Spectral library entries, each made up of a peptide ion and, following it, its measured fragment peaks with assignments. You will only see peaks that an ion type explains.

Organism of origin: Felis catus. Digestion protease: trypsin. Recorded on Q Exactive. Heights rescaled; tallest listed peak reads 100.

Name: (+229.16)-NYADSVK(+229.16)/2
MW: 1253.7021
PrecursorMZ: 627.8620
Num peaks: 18
136.076 3 immonium Y
230.170 100 intact tag
316.219 3 a1
344.214 19 b1
359.246 2 y1-NH3
376.276 31 y1
479.284 5 a2
507.277 11 b2
562.376 25 y3
578.312 3 b3
619.340 9 p-NH3^2
677.400 3 y4
693.339 25 b4
731.413 3 y5-NH3
748.442 3 y5
780.370 11 b5
879.435 3 b6
911.504 5 y6
Reliability: firm

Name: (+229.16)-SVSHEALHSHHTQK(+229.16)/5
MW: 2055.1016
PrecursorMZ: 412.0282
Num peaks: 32
101.072 1 immonium Q
110.072 100 immonium H
197.104 2 SH-CO internal
207.088 1 SH-H2O internal
225.098 8 SH internal
230.170 17 intact tag
239.115 4 HT internal
275.127 1 HH internal
311.679 2 b4-H2O^2
317.203 10 b1
320.685 9 b4^2
362.719 6 y4-H2O^2
371.726 2 y4^2
376.275 16 y1
385.206 14 b5^2
388.277 2 a2
408.426 2 p-H2O^5
408.628 4 p-H2O^5 iso1
408.830 1 p-H2O^5 iso2
416.271 7 b2
420.725 16 b6^2
474.766 2 y6-H2O^2
477.265 1 b7^2
483.769 1 y6^2
485.296 3 b3-H2O
487.308 6 y2-NH3
503.303 10 b3
504.339 7 y2
580.309 2 b9-H2O^2
605.384 8 y3
742.439 2 y4
953.527 1 b7
Reliability: firm

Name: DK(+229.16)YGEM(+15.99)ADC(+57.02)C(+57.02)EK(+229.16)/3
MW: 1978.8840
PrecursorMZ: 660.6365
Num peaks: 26
102.056 8 immonium E
133.043 25 immonium C(cam)
136.076 51 immonium Y
159.077 7 GE-CO internal
187.072 8 GE internal
219.080 10 M(+15.99)A internal
230.170 100 intact tag
259.075 8 EM(+15.99)-H2O internal
277.086 6 EM(+15.99) internal
334.107 9 GEM(+15.99) internal
338.674 6 b4-NH3^2
376.276 75 y1
413.189 6 y4^2
445.300 6 a2
473.292 47 b2
487.305 9 y2-H2O
505.320 55 y2
608.356 7 a3
636.356 22 b3
648.332 6 y3-NH3
665.349 55 y3
693.373 26 b4
822.424 41 b5
825.376 45 y4
940.399 29 y5
1011.427 19 y6
Reliability: firm